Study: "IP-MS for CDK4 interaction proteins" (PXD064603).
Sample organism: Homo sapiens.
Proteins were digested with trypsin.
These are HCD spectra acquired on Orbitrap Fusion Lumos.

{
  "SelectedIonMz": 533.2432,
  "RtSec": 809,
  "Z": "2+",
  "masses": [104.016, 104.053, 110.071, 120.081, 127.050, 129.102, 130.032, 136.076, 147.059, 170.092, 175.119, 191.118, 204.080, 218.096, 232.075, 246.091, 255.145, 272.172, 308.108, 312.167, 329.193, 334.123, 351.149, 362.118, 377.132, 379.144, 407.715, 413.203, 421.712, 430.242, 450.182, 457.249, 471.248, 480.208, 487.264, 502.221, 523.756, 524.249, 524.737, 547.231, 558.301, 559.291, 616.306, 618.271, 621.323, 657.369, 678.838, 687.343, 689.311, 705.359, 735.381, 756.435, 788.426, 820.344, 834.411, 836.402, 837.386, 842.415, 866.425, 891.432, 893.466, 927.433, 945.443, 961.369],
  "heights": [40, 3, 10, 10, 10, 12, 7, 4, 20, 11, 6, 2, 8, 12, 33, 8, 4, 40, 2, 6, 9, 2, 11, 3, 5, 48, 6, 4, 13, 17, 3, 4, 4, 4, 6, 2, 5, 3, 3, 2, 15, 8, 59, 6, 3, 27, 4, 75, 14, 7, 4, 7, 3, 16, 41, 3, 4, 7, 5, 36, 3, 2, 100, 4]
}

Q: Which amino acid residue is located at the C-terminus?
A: R = arginine.

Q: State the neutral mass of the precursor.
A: 1064.472 Da; that is (m/z − 1.00728) times 2.

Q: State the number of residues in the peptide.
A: Length: 10 residues.

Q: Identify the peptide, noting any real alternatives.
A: C[+71.0371]GFAGETGPR (good)

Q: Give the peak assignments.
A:
- 175.119: y1 +R
- 272.172: y2 +P
- 329.193: y3 +G
- 430.242: y4 +T
- 616.306: y6 +GE
- 687.343: y7 +A
- 834.411: y8 +F
- 891.432: y9 +G
- 232.075: b2 +C[+71.0371]G
- 379.144: b3 +F
- 450.182: b4 +A
- 255.145: y2-NH3
- 312.167: y3-NH3
- 147.059: a1
- 204.080: a2
- 351.149: a3
- 120.081: immonium F

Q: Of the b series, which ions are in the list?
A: b2, b3 and b4.